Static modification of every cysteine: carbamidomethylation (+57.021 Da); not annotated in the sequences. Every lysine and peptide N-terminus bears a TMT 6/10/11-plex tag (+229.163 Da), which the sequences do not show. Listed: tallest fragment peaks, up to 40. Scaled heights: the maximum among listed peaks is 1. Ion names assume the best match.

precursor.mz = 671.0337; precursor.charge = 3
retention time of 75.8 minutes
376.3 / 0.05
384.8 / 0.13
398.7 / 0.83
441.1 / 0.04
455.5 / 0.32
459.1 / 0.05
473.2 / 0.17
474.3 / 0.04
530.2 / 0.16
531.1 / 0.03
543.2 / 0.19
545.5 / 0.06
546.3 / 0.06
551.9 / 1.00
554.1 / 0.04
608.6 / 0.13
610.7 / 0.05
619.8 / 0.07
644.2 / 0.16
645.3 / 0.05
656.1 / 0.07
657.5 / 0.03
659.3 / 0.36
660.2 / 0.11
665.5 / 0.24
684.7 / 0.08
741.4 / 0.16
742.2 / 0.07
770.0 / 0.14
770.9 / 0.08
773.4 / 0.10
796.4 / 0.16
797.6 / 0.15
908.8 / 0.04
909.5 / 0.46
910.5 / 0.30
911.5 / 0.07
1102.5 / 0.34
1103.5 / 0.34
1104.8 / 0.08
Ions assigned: 376.3 y1 +K, 473.2 y2 +P, 530.2 y3 +G, 644.2 y4 +N, 773.4 y5 +E, 1102.5 y8 +PTM, 551.9 y8++, 608.6 y9++ +I, 659.3 b4, 796.4 b5 +H, 398.7 b5++, 909.5 b6 +I, 455.5 b6++, 554.1 b8++ +PT, 619.8 b9++ +M, 684.7 b10++ +E, 741.4 b11++ +N, 770.0 b12++ +G, 610.7 b9-H2O++, 543.2 y8-NH3++ or y8-H2O++, 474.3 y2 13C, 531.1 y3 13C, 645.3 y4 13C, 660.2 b4 13C, 910.5 b6 13C
First choice: GQMLHIPTMENGPK - 0.99
Formula: C82[13C]8H149N21[15N]2O24S2
Calculated monoisotopic mass: 2010.0796 Da
Mass error: -0.2 ppm
Cleavages seen: 9 of 13
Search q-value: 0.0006
Source protein: Branched-chain-amino-acid aminotransferase, cytosolic (Bcat1, P24288)
Species: Mus musculus
Observed mass: 2010.079 Da
Residues the ladder does not order: G1-L4, P7-T8

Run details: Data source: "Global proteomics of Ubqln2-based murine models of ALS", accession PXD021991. Species in the dataset: Homo sapiens and Mus musculus. Proteins were proteolysed with trypsin. Fragmentation mode: CID. Fragment masses are of low resolution, good to about 0.5 m/z.